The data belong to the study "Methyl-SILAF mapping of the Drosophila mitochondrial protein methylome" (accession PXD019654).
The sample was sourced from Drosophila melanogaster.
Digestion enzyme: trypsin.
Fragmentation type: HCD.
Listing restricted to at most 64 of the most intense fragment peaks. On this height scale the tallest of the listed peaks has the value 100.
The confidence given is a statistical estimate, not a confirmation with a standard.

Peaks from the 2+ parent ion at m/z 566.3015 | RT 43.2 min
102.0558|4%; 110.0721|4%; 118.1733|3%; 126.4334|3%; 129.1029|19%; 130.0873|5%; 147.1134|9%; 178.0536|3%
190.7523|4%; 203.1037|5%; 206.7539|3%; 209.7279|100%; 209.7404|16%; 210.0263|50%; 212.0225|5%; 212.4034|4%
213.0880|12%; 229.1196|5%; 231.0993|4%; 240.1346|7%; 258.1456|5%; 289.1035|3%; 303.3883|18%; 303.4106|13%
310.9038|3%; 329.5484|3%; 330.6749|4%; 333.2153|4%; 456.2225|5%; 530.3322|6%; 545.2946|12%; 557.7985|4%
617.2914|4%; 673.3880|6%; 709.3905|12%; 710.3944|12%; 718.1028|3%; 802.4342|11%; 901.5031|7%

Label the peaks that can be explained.
a(1) 102.0558, y(1)-H2O 129.1029, y(1)-NH3 130.0873, y(1) 147.1134, a(2) 203.1037, b(2)-H2O 213.0880, b(2) 231.0993, y(3) 333.2153, y(5) 545.2946, y(6) 673.3880, y(7) 802.4342, y(8) 901.5031

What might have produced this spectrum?
ETVEKPDSVK, secure

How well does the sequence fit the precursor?
Expected m/z 566.2982; deviation +5.8 ppm.

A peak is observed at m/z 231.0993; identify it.
m/z 231.0993 = b(2); the first 2 residues (ET), charge 1+.